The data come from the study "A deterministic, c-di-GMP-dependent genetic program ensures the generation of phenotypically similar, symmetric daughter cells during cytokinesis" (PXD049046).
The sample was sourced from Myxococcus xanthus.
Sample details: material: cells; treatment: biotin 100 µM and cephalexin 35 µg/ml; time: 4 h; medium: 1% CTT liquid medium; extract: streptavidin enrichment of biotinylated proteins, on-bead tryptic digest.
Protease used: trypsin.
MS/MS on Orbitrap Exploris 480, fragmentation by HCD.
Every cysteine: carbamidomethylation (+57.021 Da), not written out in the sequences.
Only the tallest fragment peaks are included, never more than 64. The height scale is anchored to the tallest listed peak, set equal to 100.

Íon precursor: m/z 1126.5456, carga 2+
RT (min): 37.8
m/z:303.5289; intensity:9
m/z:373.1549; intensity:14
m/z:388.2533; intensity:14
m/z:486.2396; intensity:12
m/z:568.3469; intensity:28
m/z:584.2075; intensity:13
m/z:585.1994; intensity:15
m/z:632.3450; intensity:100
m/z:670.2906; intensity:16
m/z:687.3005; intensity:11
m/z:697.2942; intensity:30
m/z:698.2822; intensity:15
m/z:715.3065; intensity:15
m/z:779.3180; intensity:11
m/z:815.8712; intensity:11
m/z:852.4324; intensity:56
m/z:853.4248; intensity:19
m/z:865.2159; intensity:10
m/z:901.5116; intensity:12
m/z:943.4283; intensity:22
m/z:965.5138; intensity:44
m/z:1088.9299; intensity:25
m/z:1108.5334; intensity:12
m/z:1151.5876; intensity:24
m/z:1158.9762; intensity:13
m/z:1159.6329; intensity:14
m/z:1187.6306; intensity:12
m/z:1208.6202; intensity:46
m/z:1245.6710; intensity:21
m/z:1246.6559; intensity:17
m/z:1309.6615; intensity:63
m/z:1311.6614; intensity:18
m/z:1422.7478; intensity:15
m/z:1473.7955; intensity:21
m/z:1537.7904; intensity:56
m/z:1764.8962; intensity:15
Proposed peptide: EGWDNIDITGWLGYPM(ox)QIK, 90%
Modifications: oxidation on M16
Precursor error: +6.5 ppm
Matched intensity: 74%
Bond coverage: 11 of 18
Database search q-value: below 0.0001
Measured neutral mass: 2251.077 Da
Residues whose order the peaks leave open: E1-W3, N5-I6, G13-Y14, P15-M16, Q17-K19
Fragment assignments:
m/z:303.5289; intensity:9; id:?
m/z:373.1549; intensity:14; id:b3
m/z:388.2533; intensity:14; id:y3
m/z:486.2396; intensity:12; id:internal-PM(ox)QI
m/z:568.3469; intensity:28; id:y5-CH4SO
m/z:584.2075; intensity:13; id:b5-H2O
m/z:585.1994; intensity:15; id:b5-NH3
m/z:632.3450; intensity:100; id:y5
m/z:670.2906; intensity:16; id:?
m/z:687.3005; intensity:11; id:?
m/z:697.2942; intensity:30; id:b6-H2O
m/z:698.2822; intensity:15; id:b6-NH3
m/z:715.3065; intensity:15; id:b6
m/z:779.3180; intensity:11; id:?
m/z:815.8712; intensity:11; id:?
m/z:852.4324; intensity:56; id:y7
m/z:853.4248; intensity:19; id:?
m/z:865.2159; intensity:10; id:?
m/z:901.5116; intensity:12; id:y8-CH4SO
m/z:943.4283; intensity:22; id:b8
m/z:965.5138; intensity:44; id:y8
m/z:1088.9299; intensity:25; id:?
m/z:1108.5334; intensity:12; id:?
m/z:1151.5876; intensity:24; id:y9
m/z:1158.9762; intensity:13; id:?
m/z:1159.6329; intensity:14; id:?
m/z:1187.6306; intensity:12; id:?
m/z:1208.6202; intensity:46; id:y10
m/z:1245.6710; intensity:21; id:y11-CH4SO
m/z:1246.6559; intensity:17; id:?
m/z:1309.6615; intensity:63; id:y11
m/z:1311.6614; intensity:18; id:?
m/z:1422.7478; intensity:15; id:y12
m/z:1473.7955; intensity:21; id:?
m/z:1537.7904; intensity:56; id:y13
m/z:1764.8962; intensity:15; id:y15